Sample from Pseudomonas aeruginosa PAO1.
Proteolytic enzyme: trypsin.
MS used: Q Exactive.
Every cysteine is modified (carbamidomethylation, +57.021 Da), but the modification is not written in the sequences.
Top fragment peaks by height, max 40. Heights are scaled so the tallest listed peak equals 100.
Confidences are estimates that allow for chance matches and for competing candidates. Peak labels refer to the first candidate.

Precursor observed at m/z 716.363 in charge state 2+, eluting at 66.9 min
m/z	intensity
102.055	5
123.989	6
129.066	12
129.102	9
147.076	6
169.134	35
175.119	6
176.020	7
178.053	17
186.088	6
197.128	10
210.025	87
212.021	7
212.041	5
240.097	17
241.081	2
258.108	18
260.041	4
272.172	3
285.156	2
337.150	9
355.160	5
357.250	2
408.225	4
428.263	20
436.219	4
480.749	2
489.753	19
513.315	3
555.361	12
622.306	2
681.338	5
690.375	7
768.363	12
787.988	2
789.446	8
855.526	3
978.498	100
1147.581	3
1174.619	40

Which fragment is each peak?
175.119: y1, 768.363: y6, 978.498: y8, 489.753: y8^2, 1174.619: y10, 258.108: b2, 355.160: b3, 480.749: y8-H2O^2, 240.097: b2-H2O, 241.081: b2-NH3, 337.150: b3-H2O, 436.219: b4-H2O, 102.055: a1, 169.134: int(PV-CO), 197.128: int(PV)

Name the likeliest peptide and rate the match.
EQPVPLSYSQQR, 0.99

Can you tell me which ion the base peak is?
m/z 978.498 represents y8, namely the last 8 residues (PLSYSQQR), charge 1+.